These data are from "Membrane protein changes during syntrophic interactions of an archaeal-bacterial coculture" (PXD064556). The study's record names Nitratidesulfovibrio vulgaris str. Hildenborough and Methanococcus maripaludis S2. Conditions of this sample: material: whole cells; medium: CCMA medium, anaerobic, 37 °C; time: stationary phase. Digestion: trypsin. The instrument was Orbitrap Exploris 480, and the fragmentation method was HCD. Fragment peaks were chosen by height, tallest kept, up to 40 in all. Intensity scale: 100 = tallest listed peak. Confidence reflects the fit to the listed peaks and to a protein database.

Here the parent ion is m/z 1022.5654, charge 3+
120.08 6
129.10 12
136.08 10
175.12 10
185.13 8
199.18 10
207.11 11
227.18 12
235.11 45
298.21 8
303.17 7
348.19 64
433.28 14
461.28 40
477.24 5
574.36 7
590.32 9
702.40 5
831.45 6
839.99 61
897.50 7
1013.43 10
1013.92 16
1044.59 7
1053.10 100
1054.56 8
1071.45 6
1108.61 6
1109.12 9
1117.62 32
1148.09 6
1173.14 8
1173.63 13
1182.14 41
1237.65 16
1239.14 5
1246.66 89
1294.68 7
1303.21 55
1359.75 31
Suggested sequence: YAILIEEEPTLDHVLSLNIESILERR
Est. probability: 90%
Chemical formula: C137H225N35O44
Bonds covered: 10 of 25
Measured neutral mass: 3064.674 Da
Order taken from the database: Y1-A2, P9-L11, H13-R25
Identified fragments: 136.08 [Y immonium]; 175.12 [y1]; 185.13 [internal AI]; 199.18 [internal IL-CO]; 207.11 [a2]; 227.18 [internal IL]; 235.11 [b2]; 298.21 [internal AIL]; 348.19 [b3]; 433.28 [a4]; 461.28 [b4]; 574.36 [b5]; 839.99 [y14(2+)]; 897.50 [y15(2+)]; 1044.59 [y18-NH3(2+)]; 1053.10 [y18(2+)]; 1108.61 [y19-H2O(2+)]; 1109.12 [y19-NH3(2+)]; 1117.62 [y19(2+)]; 1173.14 [y20-H2O(2+)]; 1173.63 [y20-NH3(2+)]; 1182.14 [y20(2+)]; 1237.65 [y21-H2O(2+)]; 1246.66 [y21(2+)]; 1303.21 [y22(2+)]; 1359.75 [y23(2+)]